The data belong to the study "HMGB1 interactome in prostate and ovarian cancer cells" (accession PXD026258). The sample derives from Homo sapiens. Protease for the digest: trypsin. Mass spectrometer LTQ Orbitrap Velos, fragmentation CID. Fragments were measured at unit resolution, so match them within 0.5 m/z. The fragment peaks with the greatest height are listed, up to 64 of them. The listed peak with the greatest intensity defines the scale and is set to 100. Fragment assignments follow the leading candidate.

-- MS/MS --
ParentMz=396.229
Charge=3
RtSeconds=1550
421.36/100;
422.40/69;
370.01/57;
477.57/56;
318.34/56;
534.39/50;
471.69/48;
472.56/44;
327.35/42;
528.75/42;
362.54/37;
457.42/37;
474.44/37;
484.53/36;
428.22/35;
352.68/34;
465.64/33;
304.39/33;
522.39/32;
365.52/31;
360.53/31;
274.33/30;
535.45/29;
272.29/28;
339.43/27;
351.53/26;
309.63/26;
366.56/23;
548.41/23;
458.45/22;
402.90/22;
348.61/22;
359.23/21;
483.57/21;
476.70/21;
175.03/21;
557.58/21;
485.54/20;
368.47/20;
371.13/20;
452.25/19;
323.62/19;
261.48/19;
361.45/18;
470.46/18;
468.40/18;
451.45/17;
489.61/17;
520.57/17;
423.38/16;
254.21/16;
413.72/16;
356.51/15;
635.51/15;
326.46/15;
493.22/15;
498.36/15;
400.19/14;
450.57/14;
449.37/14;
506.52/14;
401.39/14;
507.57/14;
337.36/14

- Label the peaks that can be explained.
  y(1) = 175.03; y(2) = 274.33; y(3) = 421.36; y(4) = 534.39; b(2) = 254.21; b(6)²⁺ = 327.35; b(8)²⁺ = 457.42

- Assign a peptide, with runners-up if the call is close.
  1) RPPNTSLFVR - high

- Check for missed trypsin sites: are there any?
  None present.

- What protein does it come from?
  Serine/arginine-rich splicing factor 10 (SRSF10, O75494), residues 6 to 15.

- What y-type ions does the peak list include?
  y1, y2, y3 and y4.